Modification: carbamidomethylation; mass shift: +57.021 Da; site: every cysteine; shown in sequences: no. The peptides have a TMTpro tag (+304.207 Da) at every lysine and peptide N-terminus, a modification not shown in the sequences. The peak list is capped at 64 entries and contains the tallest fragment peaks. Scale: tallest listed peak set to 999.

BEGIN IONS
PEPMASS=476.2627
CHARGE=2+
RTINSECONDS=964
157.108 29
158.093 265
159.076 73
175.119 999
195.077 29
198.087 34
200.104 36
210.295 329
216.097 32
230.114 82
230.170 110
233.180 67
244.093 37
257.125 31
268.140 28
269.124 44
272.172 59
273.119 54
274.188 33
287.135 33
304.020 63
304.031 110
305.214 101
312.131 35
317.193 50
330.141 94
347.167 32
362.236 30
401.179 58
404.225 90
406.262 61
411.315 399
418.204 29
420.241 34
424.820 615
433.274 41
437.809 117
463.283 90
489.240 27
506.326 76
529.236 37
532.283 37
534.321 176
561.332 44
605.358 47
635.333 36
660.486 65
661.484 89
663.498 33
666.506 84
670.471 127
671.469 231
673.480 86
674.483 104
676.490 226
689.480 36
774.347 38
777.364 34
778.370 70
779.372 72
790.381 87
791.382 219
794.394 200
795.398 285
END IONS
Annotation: 175.12 [y1]; 158.09 [y1-NH3]; 534.32 [b3]; 305.21 [cleaved tag]; 330.14 [y3-NH3]; 463.28 [b2]; 506.33 [a3]; 406.26 [b1]; 401.18 [y4-NH3]; 273.12 [y2-NH3]; 605.36 [b4]; 244.09 [internal AGD]; 529.24 [y6-NH3]; 200.10 [internal GAA]; 347.17 [y3]; 257.13 [internal GAAG]; 418.20 [y4]; 157.11 [y1-H2O]; 489.24 [y5]
Candidate sequences:
- TGAAGDR [98%]
Share of listed intensity explained: 32%
Precursor neutral mass: 950.511 Da
Order taken from the database: G5-D6

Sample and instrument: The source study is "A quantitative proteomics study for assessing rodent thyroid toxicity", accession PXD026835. Sample origin: Rattus norvegicus. Experimental condition: strain: Wistar (RjHan:WI), male; material: liver; fraction: 1. Digestion: trypsin. Fragmentation by HCD; spectra measured on Q Exactive HF.